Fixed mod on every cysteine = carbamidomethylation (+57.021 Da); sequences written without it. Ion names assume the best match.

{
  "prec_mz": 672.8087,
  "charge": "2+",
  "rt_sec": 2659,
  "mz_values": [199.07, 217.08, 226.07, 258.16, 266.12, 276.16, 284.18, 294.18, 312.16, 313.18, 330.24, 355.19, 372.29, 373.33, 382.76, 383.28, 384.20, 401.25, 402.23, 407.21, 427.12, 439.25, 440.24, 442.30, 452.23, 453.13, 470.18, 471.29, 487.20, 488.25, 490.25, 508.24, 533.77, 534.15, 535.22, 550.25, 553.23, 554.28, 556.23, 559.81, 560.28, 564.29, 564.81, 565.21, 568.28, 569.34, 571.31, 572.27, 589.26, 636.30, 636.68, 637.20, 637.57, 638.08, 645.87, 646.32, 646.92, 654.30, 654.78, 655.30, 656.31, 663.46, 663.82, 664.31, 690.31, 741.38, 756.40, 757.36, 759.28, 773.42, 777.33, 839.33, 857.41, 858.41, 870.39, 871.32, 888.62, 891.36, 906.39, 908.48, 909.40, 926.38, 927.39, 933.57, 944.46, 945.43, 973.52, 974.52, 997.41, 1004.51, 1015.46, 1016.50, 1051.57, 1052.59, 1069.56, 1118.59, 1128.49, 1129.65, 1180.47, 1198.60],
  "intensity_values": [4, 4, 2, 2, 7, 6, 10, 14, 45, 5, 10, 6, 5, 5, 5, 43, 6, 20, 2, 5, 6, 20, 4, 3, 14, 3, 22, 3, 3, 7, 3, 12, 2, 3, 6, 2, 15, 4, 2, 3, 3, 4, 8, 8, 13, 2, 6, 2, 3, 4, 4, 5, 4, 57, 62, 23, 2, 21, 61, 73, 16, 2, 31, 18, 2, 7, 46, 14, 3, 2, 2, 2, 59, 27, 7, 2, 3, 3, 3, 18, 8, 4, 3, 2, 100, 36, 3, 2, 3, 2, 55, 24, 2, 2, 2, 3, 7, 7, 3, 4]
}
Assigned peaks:
ion	m/z
y2 +EK	276.16
y3 +Y	439.25
y4 +E	568.28
y5 +S	655.30
y6 +T	756.40
y7 +T	857.41
y8 +S	944.46
y9 +A	1015.46
y9 2+	508.24
y10 +I	1128.49
y10 2+	564.81
b2 +ES	217.08
b3 +I	330.24
b4 +A	401.25
b5 +S	488.25
b6 +T	589.26
b7 +T	690.31
b8 +S	777.33
b9 +E	906.39
b10 +Y	1069.56
y2-H2O	258.16
y4-H2O	550.25
y7-H2O	839.33
y8-H2O	926.38
y9-H2O	997.41
b2-H2O	199.07
b3-H2O	312.16
b4-H2O	383.28
b5-H2O	470.18
b6-H2O	571.31
b8-H2O	759.28
b10-H2O	1051.57
b11-H2O	1180.47
p-H2O 2+	663.82
b4-H2O isotope	384.20
b4 isotope	402.23
y3 isotope	440.24
b5-H2O isotope	471.29
y4 isotope	569.34
y5 isotope	656.31
y6 isotope	757.36
y7 isotope	858.41
y8 isotope	945.43
y9 isotope	1016.50
Interpretation: ESIASTTSEYEK (near certain)
Theoretical neutral mass: 1343.6093 Da; Precursor mass error: -4.8 ppm; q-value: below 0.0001; From protein: Uncharacterized protein (AB1Y20_020733, A0AB34JW33); Position in protein: 373-384; Taxon: Prymnesium parvum

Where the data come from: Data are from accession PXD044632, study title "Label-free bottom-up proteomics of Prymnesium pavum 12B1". Sample source (organism): Prymnesium parvum. The sample: strain: 12B1; material: lyophilized cell pellet; extract: tryptic peptides (urea/SDS lysate). Proteins were proteolysed with trypsin. Spectra were acquired by CID fragmentation; the instrument was Orbitrap Fusion. Fragments were measured at unit resolution, so match them within 0.5 m/z.